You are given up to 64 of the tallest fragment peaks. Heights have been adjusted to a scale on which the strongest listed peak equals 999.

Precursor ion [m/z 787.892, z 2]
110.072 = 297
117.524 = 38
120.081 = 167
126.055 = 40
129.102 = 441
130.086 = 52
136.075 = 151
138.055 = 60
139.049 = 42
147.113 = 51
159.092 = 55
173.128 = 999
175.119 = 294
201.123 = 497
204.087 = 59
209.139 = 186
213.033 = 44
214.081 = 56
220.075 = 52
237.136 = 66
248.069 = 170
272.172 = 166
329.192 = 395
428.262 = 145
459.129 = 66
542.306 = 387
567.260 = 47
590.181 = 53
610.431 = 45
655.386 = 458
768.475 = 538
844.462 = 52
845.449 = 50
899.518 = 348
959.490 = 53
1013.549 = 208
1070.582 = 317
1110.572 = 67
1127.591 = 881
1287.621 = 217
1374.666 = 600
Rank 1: TVSC(cam)GGNMLLNVGPR
Certainty: almost certain
Elemental formula: C64H111N21O21S2
Share of listed intensity explained: 76%
Bonds covered: 13 of 14
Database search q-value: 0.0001
Source protein: alpha-L-fucosidase (DPMN_120771, A0A9D4GP93)
Species: Dreissena polymorpha
Measured neutral mass: 1573.769 Da
Order taken from the database: T1-V2
Peaks accounted for:
m/z 175.119: y1
m/z 272.172: y2
m/z 329.192: y3
m/z 428.262: y4
m/z 542.306: y5
m/z 655.386: y6
m/z 768.475: y7
m/z 899.518: y8
m/z 1013.549: y9
m/z 1070.582: y10
m/z 1127.591: y11
m/z 1287.621: y12
m/z 1374.666: y13
m/z 201.123: b2
m/z 1110.572: y11-NH3
m/z 173.128: a2
m/z 220.075: internal SC(cam)-CO
m/z 248.069: internal SC(cam)

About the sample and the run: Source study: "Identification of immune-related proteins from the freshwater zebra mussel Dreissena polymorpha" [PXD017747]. The sample was taken from Dreissena polymorpha. Digested with trypsin. Mass spectrometer used: Q Exactive HF.